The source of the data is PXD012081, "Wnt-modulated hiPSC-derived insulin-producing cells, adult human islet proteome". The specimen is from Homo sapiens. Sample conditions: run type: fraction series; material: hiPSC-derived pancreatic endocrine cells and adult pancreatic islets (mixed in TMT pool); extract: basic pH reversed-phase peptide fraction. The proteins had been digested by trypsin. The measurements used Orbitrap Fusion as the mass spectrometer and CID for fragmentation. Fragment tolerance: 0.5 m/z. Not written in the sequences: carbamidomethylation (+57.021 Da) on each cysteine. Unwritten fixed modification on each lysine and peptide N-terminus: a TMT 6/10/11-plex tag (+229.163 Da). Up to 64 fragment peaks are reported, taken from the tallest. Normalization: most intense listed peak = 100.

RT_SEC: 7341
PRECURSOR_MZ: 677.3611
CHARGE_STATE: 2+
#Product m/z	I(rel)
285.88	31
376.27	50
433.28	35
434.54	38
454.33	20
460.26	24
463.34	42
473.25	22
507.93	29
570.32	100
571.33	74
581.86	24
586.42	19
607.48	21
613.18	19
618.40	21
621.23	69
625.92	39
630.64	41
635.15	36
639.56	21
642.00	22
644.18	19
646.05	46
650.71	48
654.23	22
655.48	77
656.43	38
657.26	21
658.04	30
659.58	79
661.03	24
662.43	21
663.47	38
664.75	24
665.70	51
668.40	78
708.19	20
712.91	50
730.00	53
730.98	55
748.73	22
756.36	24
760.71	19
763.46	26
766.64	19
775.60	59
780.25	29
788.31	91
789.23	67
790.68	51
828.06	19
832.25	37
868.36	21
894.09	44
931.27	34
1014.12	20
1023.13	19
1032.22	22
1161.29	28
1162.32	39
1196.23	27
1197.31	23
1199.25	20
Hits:
1. TEWWVTFR	90%
Modifications: only the fixed ones
Elemental formula: C63[13C]4H93N14[15N]O15
Monoisotopic mass: 1352.7080 Da
Precursor mass error: -0.3 ppm
Cleavages seen: 3 of 7
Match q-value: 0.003
Taxon: Homo sapiens
Order not shown by the fragments: T1-E2, V5-R8
Annotated peaks: 460.26: b2, 618.40: a3, 668.40: prec-H2O(2+), 708.19: y5, 832.25: b4